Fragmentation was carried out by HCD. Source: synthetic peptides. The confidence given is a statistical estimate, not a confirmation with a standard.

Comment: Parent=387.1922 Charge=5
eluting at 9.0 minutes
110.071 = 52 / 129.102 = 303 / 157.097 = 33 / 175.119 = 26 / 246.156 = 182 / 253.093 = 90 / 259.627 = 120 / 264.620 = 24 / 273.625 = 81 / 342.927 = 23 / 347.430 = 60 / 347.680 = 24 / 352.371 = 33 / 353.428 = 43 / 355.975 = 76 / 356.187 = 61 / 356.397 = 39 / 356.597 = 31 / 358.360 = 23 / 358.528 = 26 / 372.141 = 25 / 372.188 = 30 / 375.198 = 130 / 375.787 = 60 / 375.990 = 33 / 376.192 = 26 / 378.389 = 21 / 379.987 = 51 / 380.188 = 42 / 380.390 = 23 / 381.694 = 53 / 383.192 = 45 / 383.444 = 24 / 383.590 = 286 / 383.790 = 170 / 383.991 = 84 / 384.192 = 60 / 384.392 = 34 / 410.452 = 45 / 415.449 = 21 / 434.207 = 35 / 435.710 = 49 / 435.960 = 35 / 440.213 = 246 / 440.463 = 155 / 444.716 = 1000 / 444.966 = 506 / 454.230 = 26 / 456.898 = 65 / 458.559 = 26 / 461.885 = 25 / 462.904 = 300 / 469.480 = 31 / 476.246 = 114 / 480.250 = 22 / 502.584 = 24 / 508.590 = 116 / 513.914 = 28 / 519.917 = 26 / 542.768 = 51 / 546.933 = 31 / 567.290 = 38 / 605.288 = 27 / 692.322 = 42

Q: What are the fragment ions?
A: 175.119: y(1) +R, 246.156: y(2) +A, 375.198: y(3) +E, 476.246: y(4) +T, 605.288: y(5) +E, 692.322: y(6) +S, 454.230: y(8)(2+) +SK, 462.904: y(12)(3+), 508.590: y(13)(3+) +H, 546.933: y(14)(3+) +D, 355.975: y(15)(5+) +H, 375.787: y(16)(5+) +V, 157.097: b(2) +GV, 273.625: b(5)(2+) +HDH, 519.917: b(14)(3+), 264.620: b(5)-18(2+), 440.213: b(8)-17(2+), 129.102: a(2), 383.590: parent-18(5+), 383.790: parent-17(5+), 567.290: int. PRPES, 110.071: H immonium, 375.990: y(16)(5+) iso1, 376.192: y(16)(5+) iso2, 383.991: parent-17(5+) iso1, 384.192: parent-17(5+) iso2, 384.392: parent-17(5+) iso3

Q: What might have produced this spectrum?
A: {"GVHDHPRPESKSETEAR": "99%"}